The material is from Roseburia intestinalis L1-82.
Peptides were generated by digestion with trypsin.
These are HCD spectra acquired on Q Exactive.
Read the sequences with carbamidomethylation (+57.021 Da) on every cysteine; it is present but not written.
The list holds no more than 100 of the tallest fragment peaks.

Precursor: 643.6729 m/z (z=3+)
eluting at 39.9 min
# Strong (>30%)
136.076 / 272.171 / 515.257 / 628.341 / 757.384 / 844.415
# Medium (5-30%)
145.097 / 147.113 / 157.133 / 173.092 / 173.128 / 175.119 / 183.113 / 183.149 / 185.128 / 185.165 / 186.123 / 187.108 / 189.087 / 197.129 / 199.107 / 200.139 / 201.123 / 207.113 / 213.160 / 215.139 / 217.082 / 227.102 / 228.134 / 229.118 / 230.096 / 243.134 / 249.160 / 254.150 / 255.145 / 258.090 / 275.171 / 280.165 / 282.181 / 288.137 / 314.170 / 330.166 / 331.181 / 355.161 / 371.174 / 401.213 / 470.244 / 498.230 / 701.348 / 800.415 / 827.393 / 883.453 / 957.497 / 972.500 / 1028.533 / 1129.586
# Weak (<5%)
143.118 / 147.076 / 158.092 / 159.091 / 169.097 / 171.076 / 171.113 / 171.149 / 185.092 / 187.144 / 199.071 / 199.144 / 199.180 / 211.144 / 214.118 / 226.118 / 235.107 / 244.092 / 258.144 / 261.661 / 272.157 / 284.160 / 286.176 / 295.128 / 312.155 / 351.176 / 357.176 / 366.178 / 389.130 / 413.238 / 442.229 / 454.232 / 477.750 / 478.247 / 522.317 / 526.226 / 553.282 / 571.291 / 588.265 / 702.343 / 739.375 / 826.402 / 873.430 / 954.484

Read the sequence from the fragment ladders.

The precursor sits at m/z 643.6729 with charge 3+, so the neutral mass is 1927.997 Da.

y series, read from the C-terminus, starting from water plus a proton (19.018):
y1 175.119: +156.101 = R
y2 272.171: +97.052 = P
y3 401.213: +129.042 = E
y4 515.257: +114.044 = N
y5 628.341: +113.084 = L/I
y6 757.384: +129.043 = E
y7 844.415: +87.031 = S
y8 957.497: +113.082 = L/I
y9 1028.533: +71.036 = A
y10 1129.586: +101.053 = T
Last y -> MH+ (whole peptide): 799.42 = an unread stretch

Starting from a proton (1.007), the b series reads from the N-terminus:
b2 200.139: +199.132 = tentatively A + K, order unknown
b3 331.181: +131.042 = M
b5 588.265: +257.084 = tentatively C(+57.02) + P, or E + Q, order unknown
b6 701.348: +113.083 = L/I
b7 800.415: +99.067 = V
b9 972.500: +172.085 = tentatively A + T, order unknown

From these steps alone: [gap 199.132]M[gap 257.084]LVTALSELNEPR. Any L could be I.

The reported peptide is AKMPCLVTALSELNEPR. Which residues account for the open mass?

Gap 199.132 -> AK (199.132)
Gap 257.084 -> PC[Carbamidomethyl] (257.083)
Peptide mass: 1927.986 Da (calculated).

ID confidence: 0.99
Identified fragments: 145.097 is int TA-CO; 157.133 is int AL-CO; 158.092 is y1-NH3; 173.092 is int TA; 173.128 is int VT-CO; 175.119 is y1; 183.113 is b2-NH3; 185.128 is int AL; 185.165 is int LV-CO; 189.087 is int SE-CO; 199.071 is int SE-H2O; 199.107 is int EP-CO; 200.139 is b2; 201.123 is int VT; 213.160 is int LV; 215.139 is int EL-CO; 217.082 is int SE; 227.102 is int EP; 228.134 is int LN; 230.096 is int PC-CO; 243.134 is int EL; 244.092 is int NE; 255.145 is y2-NH3; 258.090 is int PC; 272.171 is y2; 286.176 is int TAL; 312.155 is int LSE-H2O; 330.166 is int LSE; 331.181 is b3; 351.176 is b6(2+); 357.176 is int ELN; 371.174 is int PCL; 389.130 is int MPC; 401.213 is y3; 442.229 is b8-H2O(2+); 454.232 is int LNEP; 470.244 is y8-H2O(2+); 477.750 is b9-H2O(2+); 478.247 is b9-H2O(2+) isotope; 498.230 is y4-NH3; 515.257 is y4; 571.291 is int PCLVT; 588.265 is b5; 628.341 is y5; 701.348 is b6; 739.375 is y6-H2O; 757.384 is y6; 800.415 is b7; 826.402 is y7-H2O; 827.393 is y7-NH3; 844.415 is y7; 883.453 is b8-H2O; 954.484 is b9-H2O; 957.497 is y8; 972.500 is b9; 1028.533 is y9; 1129.586 is y10